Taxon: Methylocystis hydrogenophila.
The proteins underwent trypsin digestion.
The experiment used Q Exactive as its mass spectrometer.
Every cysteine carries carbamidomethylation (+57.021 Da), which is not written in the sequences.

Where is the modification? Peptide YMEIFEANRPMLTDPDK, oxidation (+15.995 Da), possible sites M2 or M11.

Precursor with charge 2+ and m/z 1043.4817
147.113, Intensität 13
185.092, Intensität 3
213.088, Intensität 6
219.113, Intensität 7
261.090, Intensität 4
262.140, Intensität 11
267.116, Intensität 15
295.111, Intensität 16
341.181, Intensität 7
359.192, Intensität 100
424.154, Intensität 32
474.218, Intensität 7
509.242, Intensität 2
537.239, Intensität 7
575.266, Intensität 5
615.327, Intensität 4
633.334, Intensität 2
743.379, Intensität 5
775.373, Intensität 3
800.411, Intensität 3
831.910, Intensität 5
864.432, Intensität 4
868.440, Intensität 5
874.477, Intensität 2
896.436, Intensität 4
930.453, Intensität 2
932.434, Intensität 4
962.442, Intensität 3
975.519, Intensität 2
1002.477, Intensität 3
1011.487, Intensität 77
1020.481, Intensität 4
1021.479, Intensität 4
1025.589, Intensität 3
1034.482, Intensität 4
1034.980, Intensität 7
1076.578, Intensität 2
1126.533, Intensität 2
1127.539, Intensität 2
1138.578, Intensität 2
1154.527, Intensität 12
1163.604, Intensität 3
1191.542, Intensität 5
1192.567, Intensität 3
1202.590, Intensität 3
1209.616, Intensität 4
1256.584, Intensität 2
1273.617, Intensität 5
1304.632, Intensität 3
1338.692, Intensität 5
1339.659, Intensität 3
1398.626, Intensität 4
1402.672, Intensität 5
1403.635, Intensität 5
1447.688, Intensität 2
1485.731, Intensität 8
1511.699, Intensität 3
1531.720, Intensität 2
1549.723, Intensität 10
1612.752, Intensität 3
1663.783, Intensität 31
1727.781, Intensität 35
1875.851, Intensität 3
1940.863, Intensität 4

M11, not M2, is consistent with b2 at 295.111, b3 at 424.154 and b9 at 1154.527. The modification lies on M11, hence YMEIFEANRPM(+15.99)LTDPDK.

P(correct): 0.99
Ion assignments: y1 147.113, internal-DP-CO 185.092, internal-DP 213.088, internal-ME 261.090, y2 262.140, a2 267.116, b2 295.111, y3-H2O 341.181, y3 359.192, b3 424.154, y4 474.218, a4 509.242, b4 537.239, y5 575.266, y13 2+ 775.373, y14 2+ 831.910, y15-CH4SO 2+ 864.432, y8-CH4SO 868.440, y15 2+ 896.436, y8 932.434, prec-CH4SO 2+ 1011.487, prec-H2O 2+ 1034.482, prec-NH3 2+ 1034.980, a9 1126.533, a9 isotope 1127.539, y10-CH4SO 1138.578, b9 1154.527, y10 1202.590, y11-CH4SO 1209.616, y11-NH3 1256.584, y11 1273.617, b11 1398.626, y12 1402.672, y13-CH4SO 1485.731, b12 1511.699, y13-H2O 1531.720, y13 1549.723, b13 1612.752, b14-CH4SO 1663.783, b14 1727.781, b16-CH4SO 1875.851